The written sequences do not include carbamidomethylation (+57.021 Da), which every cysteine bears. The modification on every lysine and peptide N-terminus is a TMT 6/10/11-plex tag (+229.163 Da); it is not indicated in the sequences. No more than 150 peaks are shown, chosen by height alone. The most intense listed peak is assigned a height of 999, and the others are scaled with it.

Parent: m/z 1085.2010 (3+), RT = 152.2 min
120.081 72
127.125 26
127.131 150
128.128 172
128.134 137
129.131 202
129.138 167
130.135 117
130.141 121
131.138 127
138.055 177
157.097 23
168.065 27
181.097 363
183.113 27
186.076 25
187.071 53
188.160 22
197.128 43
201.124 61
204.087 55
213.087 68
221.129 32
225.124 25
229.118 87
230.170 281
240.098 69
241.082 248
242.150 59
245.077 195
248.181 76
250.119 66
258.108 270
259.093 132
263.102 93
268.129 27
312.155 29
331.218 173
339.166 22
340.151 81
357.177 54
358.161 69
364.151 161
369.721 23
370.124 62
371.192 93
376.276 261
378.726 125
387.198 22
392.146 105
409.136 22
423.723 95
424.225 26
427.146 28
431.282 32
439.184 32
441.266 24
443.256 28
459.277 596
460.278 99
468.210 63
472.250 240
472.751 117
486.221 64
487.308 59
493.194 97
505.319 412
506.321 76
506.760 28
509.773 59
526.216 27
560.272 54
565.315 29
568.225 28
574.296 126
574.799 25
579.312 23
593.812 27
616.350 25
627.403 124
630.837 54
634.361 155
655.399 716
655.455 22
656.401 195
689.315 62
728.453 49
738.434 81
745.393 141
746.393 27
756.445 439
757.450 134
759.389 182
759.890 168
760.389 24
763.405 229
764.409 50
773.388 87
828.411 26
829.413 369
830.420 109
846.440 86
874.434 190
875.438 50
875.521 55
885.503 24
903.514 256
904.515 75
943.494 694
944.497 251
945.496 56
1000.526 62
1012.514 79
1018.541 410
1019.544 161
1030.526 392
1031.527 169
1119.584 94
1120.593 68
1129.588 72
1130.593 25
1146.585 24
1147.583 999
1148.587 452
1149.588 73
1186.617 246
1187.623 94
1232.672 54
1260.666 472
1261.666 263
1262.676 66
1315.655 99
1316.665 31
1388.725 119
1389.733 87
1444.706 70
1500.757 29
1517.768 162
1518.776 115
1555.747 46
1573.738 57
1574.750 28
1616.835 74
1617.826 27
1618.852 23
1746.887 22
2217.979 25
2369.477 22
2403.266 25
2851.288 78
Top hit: TQPVTFDEIQEVEEEGVSPM[+15.9949]EEEK (prob. 90%)
PTMs: oxidation on M20
Molecular formula: C134[13C]8H223N29[15N]2O53S
Calculated monoisotopic mass: 3252.5637 Da
Precursor mass error: +5.4 ppm
Explained intensity: 79%
Bond coverage: 15 of 23
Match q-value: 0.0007
Protein: Uncharacterized protein C11orf96 (C11orf96, Q7Z7L8)
Location: 55-78
Taxon: Homo sapiens
Order not fixed by the main ion series: P3-V4, E13-M20
Peak identities: 376.276 (y1) | 505.319 (y2) | 634.361 (y3) | 763.405 (y4) | 331.218 (b1) | 459.277 (b2) | 655.399 (b4) | 756.445 (b5) | 903.514 (b6) | 1018.541 (b7) | 1147.583 (b8) | 1260.666 (b9) | 1388.725 (b10) | 1517.768 (b11) | 1616.835 (b12) | 487.308 (y2-H2O) | 616.350 (y3-H2O) | 745.393 (y4-H2O) | 846.440 (y5-CH4SO) | 943.494 (y6-CH4SO) | 1030.526 (y7-CH4SO) | 1129.588 (y8-CH4SO) | 1186.617 (y9-CH4SO) | 1315.655 (y10-CH4SO) | 1444.706 (y11-CH4SO) | 1573.738 (y12-CH4SO) | 441.266 (b2-H2O) | 738.434 (b5-H2O) | 885.503 (b6-H2O) | 1000.526 (b7-H2O) | 431.282 (a2) | 627.403 (a4) | 728.453 (a5) | 875.521 (a6) | 1119.584 (a8) | 1232.672 (a9) | 157.097 (GV internal) | 183.113 (VT-H2O internal) | 187.071 (EG internal) | 197.128 (PV internal) | 201.124 (VT internal) | 229.118 (EV internal) | 240.098 (QE-H2O internal) | 241.082 (EE-H2O internal) | 242.150 (IQ internal) | 245.077 (DE internal) | 258.108 (QE internal) | 259.093 (EE internal) | 263.102 (FD internal) | 339.166 (QEV-H2O internal) | 340.151 (DEI-H2O internal) | 357.177 (QEV internal) | 358.161 (DEI internal) | 364.151 (TFD internal) | 371.192 (EIQ internal) | 392.146 (FDE internal) | 486.221 (DEIQ internal) | 493.194 (TFDE internal) | 560.272 (PVTFD internal) | 689.315 (PVTFDE internal) | 120.081 (F immonium) | 230.170 (cleaved tag) | 127.125 (reporter) | 127.131 (reporter) | 128.128 (reporter) | 128.134 (reporter) | 129.131 (reporter) | 129.138 (reporter) | 130.135 (reporter) | 130.141 (reporter) | 131.138 (reporter) | 460.278 (b2 iso1) | 506.321 (y2 iso1) | 656.401 (b4 iso1) | 746.393 (y4-H2O iso1) | 757.450 (b5 iso1) | 764.409 (y4 iso1) | 904.515 (b6 iso1) | 944.497 (y6-CH4SO iso1) | 945.496 (y6-CH4SO iso2) | 1019.544 (b7 iso1) | 1031.527 (y7-CH4SO iso1) | 1120.593 (a8 iso1) | 1130.593 (y8-CH4SO iso1) | 1148.587 (b8 iso1) | 1149.588 (b8 iso2) | 1187.623 (y9-CH4SO iso1) | 1261.666 (b9 iso1) | 1262.676 (b9 iso2) | 1316.665 (y10-CH4SO iso1) | 1389.733 (b10 iso1) | 1518.776 (b11 iso1) | 1574.750 (y12-CH4SO iso1) | 1617.826 (b12 iso1)

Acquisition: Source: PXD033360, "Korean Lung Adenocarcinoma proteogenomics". Source organism: Homo sapiens. Sample conditions: material: lung tissue; clinical group: never-smoker lung adenocarcinoma without EGFR or ALK alteration; extract: tryptic peptides, high-pH reversed-phase fraction, global proteome; fraction: 2. Proteolysis: trypsin. The instrument was Q Exactive, and the fragmentation method was HCD.